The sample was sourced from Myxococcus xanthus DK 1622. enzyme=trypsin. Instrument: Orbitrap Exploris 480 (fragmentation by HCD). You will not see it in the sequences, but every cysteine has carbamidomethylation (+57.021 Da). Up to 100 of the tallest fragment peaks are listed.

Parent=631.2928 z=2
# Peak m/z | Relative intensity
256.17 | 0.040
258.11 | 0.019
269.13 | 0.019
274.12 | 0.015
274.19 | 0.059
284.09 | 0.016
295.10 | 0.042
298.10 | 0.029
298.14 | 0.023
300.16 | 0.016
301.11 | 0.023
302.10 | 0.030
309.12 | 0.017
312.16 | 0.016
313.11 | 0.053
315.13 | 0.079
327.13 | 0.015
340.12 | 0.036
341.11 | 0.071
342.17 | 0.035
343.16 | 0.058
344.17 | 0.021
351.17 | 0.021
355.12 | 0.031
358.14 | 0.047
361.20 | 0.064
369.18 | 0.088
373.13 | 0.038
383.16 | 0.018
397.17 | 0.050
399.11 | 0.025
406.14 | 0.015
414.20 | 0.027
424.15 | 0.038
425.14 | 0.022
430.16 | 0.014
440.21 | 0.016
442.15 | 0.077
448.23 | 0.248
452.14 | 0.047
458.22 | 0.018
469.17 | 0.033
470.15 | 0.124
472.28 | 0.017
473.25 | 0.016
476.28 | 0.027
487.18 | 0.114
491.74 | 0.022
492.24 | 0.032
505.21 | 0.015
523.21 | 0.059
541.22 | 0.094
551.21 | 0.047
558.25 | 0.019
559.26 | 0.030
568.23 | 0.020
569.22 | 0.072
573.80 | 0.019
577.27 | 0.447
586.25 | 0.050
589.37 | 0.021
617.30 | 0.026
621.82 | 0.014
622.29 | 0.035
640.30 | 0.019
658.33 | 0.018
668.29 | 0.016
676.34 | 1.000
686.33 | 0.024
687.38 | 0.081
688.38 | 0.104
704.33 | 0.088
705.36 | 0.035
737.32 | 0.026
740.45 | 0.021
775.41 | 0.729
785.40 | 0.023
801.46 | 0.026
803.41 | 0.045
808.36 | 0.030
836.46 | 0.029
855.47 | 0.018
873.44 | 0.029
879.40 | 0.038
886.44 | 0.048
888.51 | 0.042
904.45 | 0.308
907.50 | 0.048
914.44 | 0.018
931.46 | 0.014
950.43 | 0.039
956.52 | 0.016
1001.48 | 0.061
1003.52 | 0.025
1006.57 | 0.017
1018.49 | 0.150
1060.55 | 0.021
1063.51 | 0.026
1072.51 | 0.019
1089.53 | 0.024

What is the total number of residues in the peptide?
Peptide length = 11 residues.

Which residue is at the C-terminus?
Arginine, written R.

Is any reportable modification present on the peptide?
Modifications to report: none.

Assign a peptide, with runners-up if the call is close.
1) GDANEVVESWR, probability 99%

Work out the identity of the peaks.
274.12 = SW internal, 301.11 = DAN internal, 315.13 = ANE internal, 340.12 = b4-H2O, 341.11 = b4-NH3, 343.16 = NEV internal, 344.17 = y2-NH3, 358.14 = b4, 361.20 = y2, 414.20 = ANEV internal, 430.16 = DANE internal, 448.23 = y3, 469.17 = b5-H2O, 470.15 = b5-NH3, 487.18 = b5, 558.25 = a6, 559.26 = y4-H2O, 568.23 = b6-H2O, 569.22 = b6-NH3, 577.27 = y4, 586.25 = b6, 622.29 = precursor-H2O^2, 658.33 = y5-H2O, 668.29 = b7-NH3, 676.34 = y5, 775.41 = y6, 886.44 = y7-H2O, 904.45 = y7, 1018.49 = y8, 1072.51 = y9-NH3, 1089.53 = y9

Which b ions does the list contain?
b4, b5 and b6.